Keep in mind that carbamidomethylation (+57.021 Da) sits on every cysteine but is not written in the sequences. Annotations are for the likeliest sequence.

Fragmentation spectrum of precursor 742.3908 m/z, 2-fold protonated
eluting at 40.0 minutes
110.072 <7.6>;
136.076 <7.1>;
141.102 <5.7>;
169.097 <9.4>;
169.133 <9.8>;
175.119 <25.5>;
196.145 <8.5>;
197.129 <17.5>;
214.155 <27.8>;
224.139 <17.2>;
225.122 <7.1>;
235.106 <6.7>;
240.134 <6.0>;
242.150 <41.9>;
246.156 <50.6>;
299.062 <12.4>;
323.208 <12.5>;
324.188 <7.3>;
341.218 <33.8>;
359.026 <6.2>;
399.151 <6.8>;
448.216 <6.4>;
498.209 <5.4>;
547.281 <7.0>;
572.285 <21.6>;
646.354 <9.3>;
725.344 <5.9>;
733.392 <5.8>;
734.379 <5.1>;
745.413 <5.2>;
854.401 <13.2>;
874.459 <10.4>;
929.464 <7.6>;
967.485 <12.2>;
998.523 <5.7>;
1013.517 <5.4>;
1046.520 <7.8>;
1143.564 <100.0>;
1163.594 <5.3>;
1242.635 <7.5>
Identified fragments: int. VP-CO (169.133); y1+ (175.119); int. VP (197.129); a2+ (214.155); b2-H2O+ (224.139); b2-NH3+ (225.122); b2+ (242.150); b3-H2O+ (323.208); b3-NH3+ (324.188); b3+ (341.218); int. PGDE (399.151); y4+ (448.216); y5+ (547.281); y11++ (572.285); y6+ (646.354); prec-H2O++ (733.392); y7+ (745.413); y8+ (874.459); y10+ (1046.520); y11+ (1143.564); b12-NH3+ (1163.594); y12+ (1242.635)
Proposed peptide: QLVPGDEVVVSGER
Reliability: high, 99%
Other candidates: none found
PTMs: none; Mass error: -0.5 ppm; Protein match: Uncharacterized protein (FRAAL5666, Q0RE16); Position in protein: 51-64; Protein's organism: Frankia alni

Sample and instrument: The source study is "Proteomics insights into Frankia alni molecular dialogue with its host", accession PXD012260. Organism: Frankia alni ACN14a. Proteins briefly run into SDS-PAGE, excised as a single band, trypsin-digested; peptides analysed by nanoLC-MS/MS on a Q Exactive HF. The sample: strain: ACN14a. The digestion used trypsin.